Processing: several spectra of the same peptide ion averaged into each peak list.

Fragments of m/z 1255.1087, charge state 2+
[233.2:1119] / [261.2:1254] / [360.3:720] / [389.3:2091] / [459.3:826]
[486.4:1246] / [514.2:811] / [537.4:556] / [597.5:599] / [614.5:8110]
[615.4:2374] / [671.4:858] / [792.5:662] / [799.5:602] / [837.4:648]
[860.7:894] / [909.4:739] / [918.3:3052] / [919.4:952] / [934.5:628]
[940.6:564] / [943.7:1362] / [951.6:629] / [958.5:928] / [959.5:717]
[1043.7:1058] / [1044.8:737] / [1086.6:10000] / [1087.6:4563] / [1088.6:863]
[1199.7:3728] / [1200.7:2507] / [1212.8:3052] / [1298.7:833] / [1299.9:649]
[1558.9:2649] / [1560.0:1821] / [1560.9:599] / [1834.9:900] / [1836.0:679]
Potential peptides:
1) FLQMSDDNPYVIPEMDPTLRK (very likely, 90%)
PTMs: none
Elemental formula: C111H173N27O35S2
Share of listed intensity explained: 67%
Bond coverage: 9 of 20
Ion assignments: 233.2 a2+; 261.2 b2+; 389.3 b3+; 597.5 y5-NH3+; 614.5 y5+; 615.4 y5+ M+1; 837.4 b7+; 860.7 y7+; 934.5 b8-NH3+; 951.6 b8+; 1086.6 y9+; 1087.6 y9+ M+1; 1199.7 y10+; 1200.7 y10+ M+1; 1298.7 y11+; 1299.9 y11+ M+1; 1558.9 y13+; 1560.0 y13+ M+1

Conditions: The specimen is from Zea mays. Dissociation method: HCD. The fragment scans are low resolution (about ±0.5 m/z).